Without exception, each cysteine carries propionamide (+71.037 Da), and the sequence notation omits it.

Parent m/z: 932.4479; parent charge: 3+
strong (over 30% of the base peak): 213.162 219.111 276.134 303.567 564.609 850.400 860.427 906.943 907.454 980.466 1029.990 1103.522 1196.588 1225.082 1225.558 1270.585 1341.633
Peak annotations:
  860.427 y8+
  1270.585 y12+
  1341.633 y13+ +A
  850.400 y17++
  906.943 y18++ +L
  980.466 y19++ +M(+15.99)
  1029.990 y20++ +V
  1103.522 y21++ +F
  1196.588 y23++ +AD
  1225.082 y24++ +G
  219.111 b2+ +AF
  276.134 b3+ +G
Peptide call: AFGAGADFVM(+15.99)LGGMLAGHSESGGELIER
Estimated confidence: very likely, 90%
Theoretical neutral mass: 2794.3055 Da
Mass error: +5.9 ppm
Share of listed intensity explained: 78%
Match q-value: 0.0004
From protein: GMP reductase 2 (GMPR2, Q32L93)

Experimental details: The sample material stems from Bos taurus. Sample conditions: strain: German Holstein; material: kidney cortex and medulla; medium: total mixed ration, 15% crude protein. Protease for the digest: trypsin. Recorded on Q Exactive HF.